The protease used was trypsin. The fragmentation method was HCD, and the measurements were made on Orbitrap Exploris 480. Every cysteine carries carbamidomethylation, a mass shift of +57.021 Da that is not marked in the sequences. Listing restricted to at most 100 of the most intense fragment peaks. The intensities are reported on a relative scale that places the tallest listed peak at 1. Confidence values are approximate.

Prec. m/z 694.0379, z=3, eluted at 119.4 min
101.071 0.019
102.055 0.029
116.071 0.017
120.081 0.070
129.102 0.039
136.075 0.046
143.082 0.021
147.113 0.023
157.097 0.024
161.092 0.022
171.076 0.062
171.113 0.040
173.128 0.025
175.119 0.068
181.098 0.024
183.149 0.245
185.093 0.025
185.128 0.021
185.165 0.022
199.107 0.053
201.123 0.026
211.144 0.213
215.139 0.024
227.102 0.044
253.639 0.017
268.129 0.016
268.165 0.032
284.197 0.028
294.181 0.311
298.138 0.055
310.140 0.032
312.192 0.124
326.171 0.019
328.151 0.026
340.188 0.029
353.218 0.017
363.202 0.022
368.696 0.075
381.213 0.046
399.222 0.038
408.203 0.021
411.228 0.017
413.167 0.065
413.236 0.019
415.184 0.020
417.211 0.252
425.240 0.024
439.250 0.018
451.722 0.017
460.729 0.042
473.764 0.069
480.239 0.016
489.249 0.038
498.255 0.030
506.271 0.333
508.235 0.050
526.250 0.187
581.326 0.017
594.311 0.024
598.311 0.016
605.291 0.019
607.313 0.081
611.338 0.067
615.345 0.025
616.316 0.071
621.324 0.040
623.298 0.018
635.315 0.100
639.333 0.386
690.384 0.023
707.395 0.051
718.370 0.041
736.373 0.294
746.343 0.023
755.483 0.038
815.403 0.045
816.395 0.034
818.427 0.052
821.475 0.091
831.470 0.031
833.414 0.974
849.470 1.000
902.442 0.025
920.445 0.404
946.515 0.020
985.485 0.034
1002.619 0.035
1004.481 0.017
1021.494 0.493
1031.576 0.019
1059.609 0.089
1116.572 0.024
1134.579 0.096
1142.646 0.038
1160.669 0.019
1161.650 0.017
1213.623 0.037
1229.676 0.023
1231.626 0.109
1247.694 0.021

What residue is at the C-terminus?
R, arginine.

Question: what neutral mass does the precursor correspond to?
Take the m/z, subtract 1.00728, multiply what remains by 3, and you get 2079.092 Da.

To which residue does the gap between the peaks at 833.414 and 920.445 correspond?
The match is serine (S): gap 87.031, residue mass 87.032.

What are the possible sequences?
LPEADLPLPLTSPTEPSFR, 0.98

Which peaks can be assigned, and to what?
849.470 → b8
833.414 → y7
1021.494 → y9
920.445 → y8
639.333 → b6
506.271 → y4
417.211 → y7^2+
183.149 → a2
211.144 → b2
526.250 → b5
312.192 → a3
1231.626 → y11
635.315 → y5
1134.579 → y10
821.475 → a8
1059.609 → b10
607.313 → y11-18^2+
616.316 → y11^2+
120.081 → immonium F
175.119 → y1
611.338 → a6
413.167 → internal-PEAD
298.138 → internal-PEA
199.107 → internal-PT
508.235 → b5-18
815.403 → y7-18
227.102 → internal-PE
460.729 → y8^2+
718.370 → b7-18
171.113 → internal-PT-28
621.324 → b6-18
489.249 → y4-17
399.222 → internal-PLTS
1142.646 → b11-18
1213.623 → y11-18
816.395 → y7-17
310.140 → internal-PTE-18
498.255 → a5
340.188 → b3
102.055 → immonium E
328.151 → internal-PTE
902.442 → y8-18
185.093 → internal-SP
215.139 → internal-LT
157.097 → internal-SP-28
181.098 → internal-PT-18
1116.572 → y10-18
1229.676 → b12-18
408.203 → y7-18^2+
1247.694 → b12
415.184 → internal-SPTE
946.515 → b9
326.171 → internal-DLP
623.298 → internal-PEADLP
451.722 → y8-18^2+
253.639 → y4^2+
411.228 → b4

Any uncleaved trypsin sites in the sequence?
Zero.

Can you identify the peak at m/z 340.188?
The peak at m/z 340.188 belongs to b3, i.e. the first 3 residues (LPE), charge 1+.

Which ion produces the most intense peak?
m/z 849.470 is due to b8, that is, the first 8 residues (LPEADLPL), charge 1+.